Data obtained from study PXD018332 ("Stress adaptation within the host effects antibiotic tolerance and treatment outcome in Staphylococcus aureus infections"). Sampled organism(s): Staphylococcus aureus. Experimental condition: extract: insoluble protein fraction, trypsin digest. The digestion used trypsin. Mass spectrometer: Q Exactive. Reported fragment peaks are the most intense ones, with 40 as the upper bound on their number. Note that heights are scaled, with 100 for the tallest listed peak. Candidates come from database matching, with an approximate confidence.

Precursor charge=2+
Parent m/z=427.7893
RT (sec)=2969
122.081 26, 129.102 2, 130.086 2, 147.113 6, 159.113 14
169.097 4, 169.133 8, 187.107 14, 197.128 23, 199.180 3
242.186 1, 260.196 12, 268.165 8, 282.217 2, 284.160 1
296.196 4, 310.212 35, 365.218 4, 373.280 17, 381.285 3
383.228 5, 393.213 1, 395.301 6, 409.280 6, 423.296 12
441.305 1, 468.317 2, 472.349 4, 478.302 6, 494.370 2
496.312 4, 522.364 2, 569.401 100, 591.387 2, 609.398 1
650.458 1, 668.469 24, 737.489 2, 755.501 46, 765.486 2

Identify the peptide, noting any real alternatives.
VSVPVIIK (prob. 99%)

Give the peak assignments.
y1 = 147.113, y2 = 260.196, y3 = 373.280, y4 = 472.349, y5 = 569.401, y6 = 668.469, y7 = 755.501, b2 = 187.107, b4 = 383.228, y1-H2O = 129.102, y1-NH3 = 130.086, y2-H2O = 242.186, y7-H2O = 737.489, b2-H2O = 169.097, b3-H2O = 268.165, b4-H2O = 365.218, a2 = 159.113, internal VP-CO = 169.133, internal VP = 197.128, internal SVP = 284.160, internal VPV = 296.196, internal PVI = 310.212, internal VPVI = 409.280, internal PVII = 423.296

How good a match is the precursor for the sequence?
Calculated m/z: 427.7891; error: +0.4 ppm.

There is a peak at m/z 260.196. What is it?
At m/z 260.196: y2, corresponding to the last 2 residues (IK), charge 1+.